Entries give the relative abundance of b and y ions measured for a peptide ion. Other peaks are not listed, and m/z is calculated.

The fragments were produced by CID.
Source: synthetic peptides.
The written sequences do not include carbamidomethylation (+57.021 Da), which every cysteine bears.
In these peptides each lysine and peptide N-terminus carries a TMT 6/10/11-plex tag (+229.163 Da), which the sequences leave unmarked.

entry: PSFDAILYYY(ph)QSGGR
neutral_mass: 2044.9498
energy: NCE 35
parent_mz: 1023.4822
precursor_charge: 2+
peak_mz: [376.194, 414.255, 504.252, 561.323, 650.292, 676.350, 743.324, 747.387, 816.858, 860.472, 910.345, 973.556, 1073.409, 1136.619, 1186.493, 1299.682, 1370.614, 1485.641, 1542.712, 1632.709, 1670.771, 1719.741, 1871.845]
y: [16, 8, 4, 18, 2, 100, 5, 43, 6, 51, 35, 93, 43, 28, 44, 31, 75, 11, 6, 6, 14, 6, 6]
ann: ["y4", "b2", "y5", "b3", "y10(2+)", "b4", "y12(2+)", "b5", "y13(2+)", "b6", "y7", "b7", "y8", "b8", "y9", "b9", "y11", "y12", "b10", "y13", "b11", "y14", "b14"]

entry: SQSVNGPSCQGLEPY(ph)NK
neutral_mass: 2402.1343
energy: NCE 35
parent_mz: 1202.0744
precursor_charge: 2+
peak_mz: [376.276, 445.261, 490.319, 532.293, 631.361, 733.348, 745.404, 801.365, 802.426, 829.876, 830.401, 886.897, 899.478, 936.432, 959.444, 979.948, 986.510, 1043.977, 1072.528, 1129.549, 1146.541, 1257.608, 1274.600, 1331.621, 1417.638, 1444.705, 1504.670, 1573.748, 1601.723, 1658.745, 1772.788, 1871.856, 1913.830, 1958.888]
y: [6, 5, 3, 8, 14, 3, 26, 1, 16, 6, 100, 1, 2, 1, 1, 1, 8, 1, 6, 24, 9, 5, 13, 6, 3, 22, 5, 83, 9, 12, 10, 2, 3, 3]
ann: ["y1", "b2", "y2", "b3", "b4", "y3", "b5", "y11(2+)", "b6", "y12(2+)", "y4", "y13(2+)", "b7", "y14(2+)", "y5", "y15(2+)", "b8", "y16(2+)", "y6", "y7", "b9", "y8", "b10", "b11", "y9", "b12", "y10", "b13", "y11", "y12", "y13", "y14", "b15", "y15"]

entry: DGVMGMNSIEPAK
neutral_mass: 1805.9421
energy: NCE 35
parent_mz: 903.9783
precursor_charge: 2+
peak_mz: [345.197, 376.276, 402.219, 447.313, 501.287, 544.366, 632.328, 673.408, 689.349, 786.492, 820.389, 873.524, 934.432, 987.567, 1021.464, 1118.608, 1134.548, 1175.629, 1263.591, 1306.670, 1360.644, 1405.738, 1431.681, 1462.760]
y: [23, 28, 11, 5, 24, 100, 20, 24, 15, 9, 17, 16, 17, 16, 20, 7, 22, 22, 78, 19, 2, 2, 8, 24]
ann: ["b1", "y1", "b2", "y2", "b3", "y3", "b4", "y4", "b5", "y5", "b6", "y6", "b7", "y7", "b8", "y8", "b9", "y9", "b10", "y10", "b11", "y11", "b12", "y12"]

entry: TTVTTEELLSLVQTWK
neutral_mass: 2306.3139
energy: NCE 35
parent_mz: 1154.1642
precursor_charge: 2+
peak_mz: [331.218, 376.276, 432.266, 531.334, 562.355, 602.369, 632.382, 663.403, 733.429, 791.461, 862.472, 890.530, 989.059, 991.515, 1003.614, 1090.646, 1104.599, 1203.730, 1217.683, 1304.715, 1316.814, 1417.799, 1445.857, 1516.867, 1574.899, 1644.926, 1675.947, 1745.973, 1776.995, 1876.063, 1932.053, 1977.111]
y: [3, 11, 7, 20, 19, 2, 12, 40, 7, 40, 31, 48, 2, 75, 37, 100, 68, 32, 60, 44, 26, 12, 17, 35, 10, 12, 3, 4, 29, 5, 3, 5]
ann: ["b1", "y1", "b2", "b3", "y2", "y8(2+)", "b4", "y3", "b5", "y4", "b6", "y5", "y15(2+)", "b7", "y6", "y7", "b8", "y8", "b9", "b10", "y9", "b11", "y10", "b12", "y11", "b13", "y12", "b14", "y13", "y14", "b15", "y15"]

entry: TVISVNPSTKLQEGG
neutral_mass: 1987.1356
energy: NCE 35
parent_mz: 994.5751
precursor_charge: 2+
peak_mz: [331.218, 430.286, 481.279, 524.795, 543.370, 573.322, 630.402, 723.393, 729.471, 743.456, 779.936, 799.998, 829.470, 843.514, 860.504, 864.027, 928.548, 940.567, 957.059, 961.552, 1027.599, 1048.584, 1128.646, 1145.636, 1259.679, 1358.748, 1445.780, 1558.864, 1657.932]
y: [9, 27, 3, 3, 33, 6, 42, 18, 36, 30, 3, 36, 3, 85, 12, 45, 91, 9, 27, 27, 6, 9, 9, 100, 52, 15, 30, 15, 6]
ann: ["b1", "b2", "y7(2+)", "y8(2+)", "b3", "y9(2+)", "b4", "y12(2+)", "b5", "b10(2+)", "y13(2+)", "b11(2+)", "y14(2+)", "b6", "y6", "b12(2+)", "b13(2+)", "b7", "b14(2+)", "y7", "b8", "y8", "b9", "y9", "y10", "y11", "y12", "y13", "y14"]